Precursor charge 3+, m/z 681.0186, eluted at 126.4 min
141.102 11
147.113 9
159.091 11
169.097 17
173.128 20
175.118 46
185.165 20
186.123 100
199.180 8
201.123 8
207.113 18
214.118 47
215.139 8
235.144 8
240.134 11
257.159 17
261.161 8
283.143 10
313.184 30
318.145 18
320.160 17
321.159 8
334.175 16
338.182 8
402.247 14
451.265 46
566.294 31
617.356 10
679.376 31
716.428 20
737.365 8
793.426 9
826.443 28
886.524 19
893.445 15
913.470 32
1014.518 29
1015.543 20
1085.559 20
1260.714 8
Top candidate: NVVYGIFYATSFLDLYR (prob. 99%)
Chemical formula: C99H141N21O26; Calculated mass: 2040.0357 Da; Backbone bonds with an ion: 12 of 16; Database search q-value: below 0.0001; Protein: Sortilin-related receptor (SORL1, Q92673); Location: 1867-1883
Assignments: y1 at 175.118, a2 at 186.123, b2 at 214.118, int IF at 261.161, b3 at 313.184, int VYG at 320.160, y2-NH3 at 321.159, int YGI at 334.175, y2 at 338.182, y3 at 451.265, y4 at 566.294, y5 at 679.376, b7 at 793.426, y6 at 826.443, y7 at 913.470, y8 at 1014.518, y9 at 1085.559

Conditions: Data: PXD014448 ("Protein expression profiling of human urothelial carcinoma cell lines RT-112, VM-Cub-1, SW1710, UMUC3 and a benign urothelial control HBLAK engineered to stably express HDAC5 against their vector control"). The sample was prepared from Homo sapiens. Sample details: strain: UM-UC-3; material: cultured cells; genotype: empty vector control; health: urothelial carcinoma; medium: DMEM GlutaMAX with 10% fetal calf serum. Enzyme: trypsin. The instrument was Q Exactive, and the fragmentation method was HCD.